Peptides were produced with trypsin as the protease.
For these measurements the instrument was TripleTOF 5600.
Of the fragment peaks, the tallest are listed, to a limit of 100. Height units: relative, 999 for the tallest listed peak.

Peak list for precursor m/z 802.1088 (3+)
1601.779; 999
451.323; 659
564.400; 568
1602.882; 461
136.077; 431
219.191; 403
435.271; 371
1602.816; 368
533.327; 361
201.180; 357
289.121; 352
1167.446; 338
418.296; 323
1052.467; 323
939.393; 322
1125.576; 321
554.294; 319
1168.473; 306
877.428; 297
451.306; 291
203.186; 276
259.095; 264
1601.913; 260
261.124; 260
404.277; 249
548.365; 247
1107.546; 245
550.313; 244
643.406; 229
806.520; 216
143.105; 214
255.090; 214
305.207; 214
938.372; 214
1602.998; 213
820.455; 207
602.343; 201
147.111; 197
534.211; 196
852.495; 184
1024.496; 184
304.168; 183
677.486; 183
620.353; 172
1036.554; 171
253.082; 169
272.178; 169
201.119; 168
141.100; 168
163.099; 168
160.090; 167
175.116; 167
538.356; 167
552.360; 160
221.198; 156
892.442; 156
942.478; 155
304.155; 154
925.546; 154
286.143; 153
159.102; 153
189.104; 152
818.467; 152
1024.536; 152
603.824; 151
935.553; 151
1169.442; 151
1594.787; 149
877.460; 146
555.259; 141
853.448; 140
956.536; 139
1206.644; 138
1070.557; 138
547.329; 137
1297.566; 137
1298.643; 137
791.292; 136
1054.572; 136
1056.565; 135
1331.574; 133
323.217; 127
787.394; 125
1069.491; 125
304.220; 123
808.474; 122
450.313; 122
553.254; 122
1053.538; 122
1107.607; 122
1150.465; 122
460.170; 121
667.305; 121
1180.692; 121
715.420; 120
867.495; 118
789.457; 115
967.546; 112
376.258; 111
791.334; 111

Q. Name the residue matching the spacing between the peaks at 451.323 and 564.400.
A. That is a gap of 113.077, so it matches leucine or isoleucine (L/I) (residue mass 113.084).

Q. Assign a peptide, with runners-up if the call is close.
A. [+304.2054]-IESGGEFTVSSAEEIIK[+304.2054] (confidence 0.99)

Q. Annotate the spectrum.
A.
451.32 → y1
564.40 → y2
418.30 → b1
1125.58 → b8
1107.55 → b8-H2O
806.52 → y4
820.46 → y12-NH3++
677.49 → y3
1024.54 → b7
935.55 → y5
877.46 → b6
1206.64 → b9-H2O
547.33 → b2
1180.69 → y8